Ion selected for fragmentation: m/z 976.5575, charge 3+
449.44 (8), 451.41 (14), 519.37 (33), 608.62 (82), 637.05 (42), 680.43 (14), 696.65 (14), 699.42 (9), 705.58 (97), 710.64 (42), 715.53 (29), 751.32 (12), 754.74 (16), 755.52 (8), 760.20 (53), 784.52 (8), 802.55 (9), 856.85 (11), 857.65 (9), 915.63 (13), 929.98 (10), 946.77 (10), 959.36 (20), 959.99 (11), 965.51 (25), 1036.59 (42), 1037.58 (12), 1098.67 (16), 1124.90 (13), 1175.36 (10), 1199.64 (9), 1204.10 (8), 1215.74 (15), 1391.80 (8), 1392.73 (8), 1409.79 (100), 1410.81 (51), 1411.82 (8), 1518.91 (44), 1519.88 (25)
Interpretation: [+304.2071]-TIPVSLSNVGFVPLYGGNQTQK[+304.2071]
Probability: 0.99
Other contenders: none
Mods: a TMTpro tag on the N-terminus and a TMTpro tag on K22
Elemental formula: C121[13C]14H217N29[15N]4O38
Precursor mass error: +3.2 ppm
Matched intensity: 81%
Cleavages seen: 13 of 21
Protein: Family with sequence similarity 169, member A (Fam169a, A0A8I6G2A6)
Taxon: Rattus norvegicus
Specificity: one end was not made by the enzyme
Residues whose order the peaks leave open: T1-I2, P3-V4, S7-V9, P13-L14, G16-Q19
Identified fragments:
451.41	y1
680.43	y3
1036.59	y7
1199.64	y8
1409.79	y10
705.58	y10(2+)
856.85	y13(2+)
519.37	b2
715.53	b4
802.55	b5
915.63	b6
1215.74	b9
608.62	b9(2+)
637.05	b10(2+)
710.64	b11(2+)
1518.91	b12
760.20	b12(2+)
946.77	b15(2+)
1124.90	b19(2+)
1175.36	b20(2+)
1391.80	y10-H2O
784.52	b5-H2O
1037.58	y7 M+1
1410.81	y10 M+1
1519.88	b12 M+1

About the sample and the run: This sample is of Rattus norvegicus origin. Sample conditions: material: neurointermediate lobe of pituitary; strain: Sprague Dawley; fraction: 10. Cleavage enzyme: trypsin. Mass spectrometer Orbitrap Fusion Lumos, fragmentation CID. Fragment tolerance: 0.5 m/z.